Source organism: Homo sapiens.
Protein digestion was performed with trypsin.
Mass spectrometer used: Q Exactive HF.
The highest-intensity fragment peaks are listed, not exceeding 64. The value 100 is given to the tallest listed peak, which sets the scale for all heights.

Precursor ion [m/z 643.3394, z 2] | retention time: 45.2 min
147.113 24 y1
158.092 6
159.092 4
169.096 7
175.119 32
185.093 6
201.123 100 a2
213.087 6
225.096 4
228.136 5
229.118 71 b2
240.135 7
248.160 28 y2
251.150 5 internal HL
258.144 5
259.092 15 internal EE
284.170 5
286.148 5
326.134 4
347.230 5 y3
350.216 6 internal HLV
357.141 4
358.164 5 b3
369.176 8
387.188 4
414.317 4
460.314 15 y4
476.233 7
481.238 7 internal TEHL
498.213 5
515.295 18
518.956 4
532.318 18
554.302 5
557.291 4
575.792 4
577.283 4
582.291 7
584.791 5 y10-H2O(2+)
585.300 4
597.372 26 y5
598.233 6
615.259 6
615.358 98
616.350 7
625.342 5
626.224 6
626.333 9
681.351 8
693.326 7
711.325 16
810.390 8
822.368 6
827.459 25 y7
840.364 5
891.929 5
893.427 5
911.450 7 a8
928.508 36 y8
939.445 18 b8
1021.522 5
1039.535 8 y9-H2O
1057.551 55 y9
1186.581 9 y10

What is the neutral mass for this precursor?
1284.664 Da; that is (m/z − 1.00728) times 2.

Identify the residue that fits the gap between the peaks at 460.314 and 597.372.
The difference is 137.058, which corresponds to histidine (H), residue mass 137.059.

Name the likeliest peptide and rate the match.
  VEETTEHLVTK (prob. 99%)

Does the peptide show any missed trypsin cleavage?
Missed sites: 0.

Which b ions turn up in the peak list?
b2, b3 and b8.

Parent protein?
Kinesin-like protein KIF11 (KIF11, P52732), residues 1035 to 1045.

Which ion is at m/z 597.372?
At m/z 597.372 the ion is y5, which denotes the last 5 residues (HLVTK), charge 1+.